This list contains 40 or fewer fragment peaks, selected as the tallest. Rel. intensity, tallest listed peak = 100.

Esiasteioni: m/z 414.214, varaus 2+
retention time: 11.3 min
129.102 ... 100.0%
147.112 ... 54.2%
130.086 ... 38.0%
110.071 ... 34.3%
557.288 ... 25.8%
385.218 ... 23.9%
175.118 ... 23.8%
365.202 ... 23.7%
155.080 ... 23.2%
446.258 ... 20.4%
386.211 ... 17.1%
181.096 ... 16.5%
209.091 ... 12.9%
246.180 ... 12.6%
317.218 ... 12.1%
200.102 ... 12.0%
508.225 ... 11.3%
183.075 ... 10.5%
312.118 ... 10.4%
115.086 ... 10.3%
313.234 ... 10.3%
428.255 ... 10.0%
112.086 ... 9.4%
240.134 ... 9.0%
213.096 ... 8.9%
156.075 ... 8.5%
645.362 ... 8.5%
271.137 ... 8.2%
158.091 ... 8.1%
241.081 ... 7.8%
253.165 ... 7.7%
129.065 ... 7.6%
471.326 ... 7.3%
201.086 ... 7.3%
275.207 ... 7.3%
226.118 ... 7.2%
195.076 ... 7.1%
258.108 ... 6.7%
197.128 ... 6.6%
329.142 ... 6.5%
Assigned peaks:
ion	m/z
y1-H2O+	129.10
y1-NH3+	130.09
y1+	147.11
a2+	155.08
b2+	183.08
a3+	226.12
y2+	246.18
int. AAQ	271.14
y3+	317.22
int. AQE	329.14
y4+	446.26
y5-NH3+	557.29
Peptide call: (pyro)-EAAQEAVK
Chance of being right: 75%
Alternative assignments: another sequence or form (25%)
Precursor neutral mass: 826.413 Da

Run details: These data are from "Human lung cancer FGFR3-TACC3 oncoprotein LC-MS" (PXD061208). The material is from Homo sapiens. Conditions of this sample: strain: A549; material: cell lysate immunoprecipitate; extract: anti-FLAG immunoprecipitation. Enzymatic digestion was performed using trypsin. Spectra were acquired by HCD fragmentation; the instrument was Orbitrap Exploris 480.